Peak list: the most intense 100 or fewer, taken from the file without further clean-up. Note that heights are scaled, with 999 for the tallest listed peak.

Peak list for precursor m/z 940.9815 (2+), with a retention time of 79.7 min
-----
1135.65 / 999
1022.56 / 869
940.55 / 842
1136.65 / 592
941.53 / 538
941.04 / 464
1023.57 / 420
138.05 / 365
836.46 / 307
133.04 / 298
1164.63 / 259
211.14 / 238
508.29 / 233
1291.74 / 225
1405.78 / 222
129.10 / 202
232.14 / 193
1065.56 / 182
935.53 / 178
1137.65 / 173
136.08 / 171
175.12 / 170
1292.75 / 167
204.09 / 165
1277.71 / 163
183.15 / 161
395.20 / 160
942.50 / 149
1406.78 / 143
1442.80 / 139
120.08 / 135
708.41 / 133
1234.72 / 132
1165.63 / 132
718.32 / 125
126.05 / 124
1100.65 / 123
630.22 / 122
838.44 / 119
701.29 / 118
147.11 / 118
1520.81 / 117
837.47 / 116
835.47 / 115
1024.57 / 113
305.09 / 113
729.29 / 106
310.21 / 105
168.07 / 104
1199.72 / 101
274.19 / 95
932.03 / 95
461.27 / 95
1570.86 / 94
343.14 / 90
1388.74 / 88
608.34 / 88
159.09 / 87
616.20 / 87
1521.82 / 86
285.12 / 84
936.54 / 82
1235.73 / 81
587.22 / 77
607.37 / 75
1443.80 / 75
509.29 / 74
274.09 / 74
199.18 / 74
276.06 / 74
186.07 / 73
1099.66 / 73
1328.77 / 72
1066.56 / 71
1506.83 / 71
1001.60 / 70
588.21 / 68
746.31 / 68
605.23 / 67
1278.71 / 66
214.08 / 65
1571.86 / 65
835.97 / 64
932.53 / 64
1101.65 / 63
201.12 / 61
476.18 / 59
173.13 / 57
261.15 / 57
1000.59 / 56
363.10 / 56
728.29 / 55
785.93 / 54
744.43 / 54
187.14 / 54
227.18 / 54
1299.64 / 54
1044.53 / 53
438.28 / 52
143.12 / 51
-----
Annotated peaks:
y1 +R 175.12
y2 +G 232.14
y3 +Y 395.20
y4 +L 508.29
y6 +TV 708.41
y7 +Q 836.46
y8 +V 935.53
y9 +S 1022.56
y10 +I 1135.65
y11 +V 1234.72
y12 +G 1291.74
y13 +N 1405.78
y14 +D 1520.81
b2 +LS 201.12
b4 +C(cam)D 476.18
b7 +NGV 746.31
b3-18 343.14
b6-17 630.22
b7-17 729.29
a2 173.13
a7 718.32
internal C(cam)D 276.06
internal SC(cam)D 363.10
Imm-C(cam) 133.04
Imm-Y 136.08
y4 iso1 509.29
y7 iso1 837.47
y8 iso1 936.54
y9 iso1 1023.57
y9 iso2 1024.57
y10 iso1 1136.65
y10 iso2 1137.65
y11 iso1 1235.73
y12 iso1 1292.75
y13 iso1 1406.78
y14 iso1 1521.82
Best hit: LSC(cam)DNGVISVQTVLYGR
How sure: 99%
Alternatives: n/a
Modifications: carbamidomethylation on C3
Formula: C80H133N23O27S
Monoisotopic mass: 1879.9462 Da
Precursor error: +1.2 ppm
Neutral mass: 1879.948 Da
Order not fixed by the main ion series: L1-S2, T12-V13

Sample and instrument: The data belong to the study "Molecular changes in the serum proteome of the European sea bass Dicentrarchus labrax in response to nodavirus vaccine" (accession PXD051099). Sample origin: Dicentrarchus labrax. The sample: material: blood serum. Digestion of the proteins employed trypsin. Spectra were acquired on Orbitrap Exploris 480.